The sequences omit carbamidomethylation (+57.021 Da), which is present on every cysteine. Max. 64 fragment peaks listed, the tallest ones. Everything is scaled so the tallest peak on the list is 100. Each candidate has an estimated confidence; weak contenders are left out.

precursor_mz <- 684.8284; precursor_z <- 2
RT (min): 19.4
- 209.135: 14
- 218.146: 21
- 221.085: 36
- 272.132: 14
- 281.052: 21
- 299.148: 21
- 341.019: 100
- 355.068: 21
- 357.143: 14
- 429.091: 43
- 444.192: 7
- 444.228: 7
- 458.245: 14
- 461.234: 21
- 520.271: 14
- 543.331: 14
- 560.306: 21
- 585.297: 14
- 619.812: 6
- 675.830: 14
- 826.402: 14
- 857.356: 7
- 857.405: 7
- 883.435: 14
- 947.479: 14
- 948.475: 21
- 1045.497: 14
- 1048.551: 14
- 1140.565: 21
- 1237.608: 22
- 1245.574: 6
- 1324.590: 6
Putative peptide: MPGSLGHEVQDAK (prob. 90%)
Mods: none
Precursor error: -5.9 ppm
Intensity explained: 25%
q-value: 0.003
Protein: Alpha-galactosidase (LOC101513035, A0A1S2XWA1)
Organism: Cicer arietinum
Measured neutral mass: 1367.642 Da
Order not fixed by the main ion series: G3-L5, H7-E8, Q10-D11, A12-K13
Peak identities:
218.15,y2
461.23,y4
560.31,y5
826.40,y7
883.44,y8
1140.57,y11
1237.61,y12
675.83,parent-H2O++

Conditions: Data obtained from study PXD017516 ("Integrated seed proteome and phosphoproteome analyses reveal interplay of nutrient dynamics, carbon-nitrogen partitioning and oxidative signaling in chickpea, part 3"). Biological source: Cicer arietinum. The digestion used trypsin. Spectra from TripleTOF 6600.